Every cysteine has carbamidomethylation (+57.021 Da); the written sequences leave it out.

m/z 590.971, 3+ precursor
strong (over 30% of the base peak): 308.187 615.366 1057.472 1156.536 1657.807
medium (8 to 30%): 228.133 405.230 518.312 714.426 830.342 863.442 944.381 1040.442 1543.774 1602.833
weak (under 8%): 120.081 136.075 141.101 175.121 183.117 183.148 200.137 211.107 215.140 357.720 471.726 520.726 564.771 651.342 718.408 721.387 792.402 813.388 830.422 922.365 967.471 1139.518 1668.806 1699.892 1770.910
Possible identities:
1. INNERWEDVPIVMR - almost certain
Molecular formula: C77H123N23O23S
Intensity explained: 77%
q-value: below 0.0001
Peaks accounted for:
615.366,y5
1057.472,b8
308.187,y5^2
1657.807,y13
1156.536,b9
1543.774,y12
518.312,y4
405.230,y3
714.426,y6
228.133,b2
1040.442,b8-NH3
1139.518,b9-NH3
520.726,b8-NH3^2
357.720,y6^2
813.388,b6
471.726,b7^2
211.107,b2-NH3
200.137,a2
175.121,y1

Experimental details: Experimental condition: organism: Schwanniomyces etchellsii; strain: CECT 11406; material: yeast cells. The protease here was trypsin. Mass spectrometer: TripleTOF 6600+.